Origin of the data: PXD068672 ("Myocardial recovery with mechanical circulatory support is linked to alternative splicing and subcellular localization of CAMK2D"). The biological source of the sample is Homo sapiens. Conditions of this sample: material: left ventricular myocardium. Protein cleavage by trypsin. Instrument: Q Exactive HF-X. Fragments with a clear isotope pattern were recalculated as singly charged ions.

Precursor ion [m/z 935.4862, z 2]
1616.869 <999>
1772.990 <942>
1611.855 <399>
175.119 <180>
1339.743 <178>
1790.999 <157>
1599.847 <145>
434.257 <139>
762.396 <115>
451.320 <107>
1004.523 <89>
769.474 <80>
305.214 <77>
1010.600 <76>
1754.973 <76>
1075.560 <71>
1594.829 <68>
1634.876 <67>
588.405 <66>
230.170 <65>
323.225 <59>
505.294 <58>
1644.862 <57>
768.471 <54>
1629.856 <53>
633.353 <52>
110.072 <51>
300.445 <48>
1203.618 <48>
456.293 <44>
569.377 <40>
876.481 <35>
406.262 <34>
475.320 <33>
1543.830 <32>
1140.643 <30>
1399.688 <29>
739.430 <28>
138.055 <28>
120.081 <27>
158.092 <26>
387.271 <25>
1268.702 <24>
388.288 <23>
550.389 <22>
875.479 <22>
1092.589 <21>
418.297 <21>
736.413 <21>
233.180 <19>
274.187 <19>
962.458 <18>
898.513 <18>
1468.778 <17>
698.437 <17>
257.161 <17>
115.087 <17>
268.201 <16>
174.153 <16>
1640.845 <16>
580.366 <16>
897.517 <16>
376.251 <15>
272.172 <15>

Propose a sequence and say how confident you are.
(+304.21)-EAQELEAQLS(+79.97)LVR (99%)

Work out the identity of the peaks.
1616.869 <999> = n/a
1772.990 <942> = n/a
1611.855 <399> = n/a
175.119 <180> = y1
1339.743 <178> = n/a
1790.999 <157> = n/a
1599.847 <145> = n/a
434.257 <139> = b1
762.396 <115> = b4
451.320 <107> = n/a
1004.523 <89> = b6
769.474 <80> = n/a
305.214 <77> = intact tag
1010.600 <76> = y9-H3PO4
1754.973 <76> = n/a
1075.560 <71> = b7
1594.829 <68> = n/a
1634.876 <67> = n/a
588.405 <66> = n/a
230.170 <65> = n/a
323.225 <59> = n/a
505.294 <58> = b2
1644.862 <57> = n/a
768.471 <54> = y7-H3PO4
1629.856 <53> = n/a
633.353 <52> = b3
110.072 <51> = n/a
300.445 <48> = n/a
1203.618 <48> = b8
456.293 <44> = y4-H3PO4
569.377 <40> = y5-H3PO4
876.481 <35> = n/a
406.262 <34> = a1
475.320 <33> = n/a
1543.830 <32> = n/a
1140.643 <30> = n/a
1399.688 <29> = n/a
739.430 <28> = n/a
138.055 <28> = n/a
120.081 <27> = n/a
158.092 <26> = y1-NH3
387.271 <25> = y3
1268.702 <24> = n/a
388.288 <23> = n/a
550.389 <22> = n/a
875.479 <22> = b5
1092.589 <21> = n/a
418.297 <21> = n/a
736.413 <21> = n/a
233.180 <19> = n/a
274.187 <19> = y2
962.458 <18> = n/a
898.513 <18> = n/a
1468.778 <17> = n/a
698.437 <17> = n/a
257.161 <17> = y2-NH3
115.087 <17> = n/a
268.201 <16> = n/a
174.153 <16> = n/a
1640.845 <16> = n/a
580.366 <16> = n/a
897.517 <16> = y8-H3PO4
376.251 <15> = n/a
272.172 <15> = n/a

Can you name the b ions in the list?
b1, b2, b3, b4, b5, b6, b7 and b8.

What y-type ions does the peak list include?
y1, y2 and y3.

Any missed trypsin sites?
None were missed.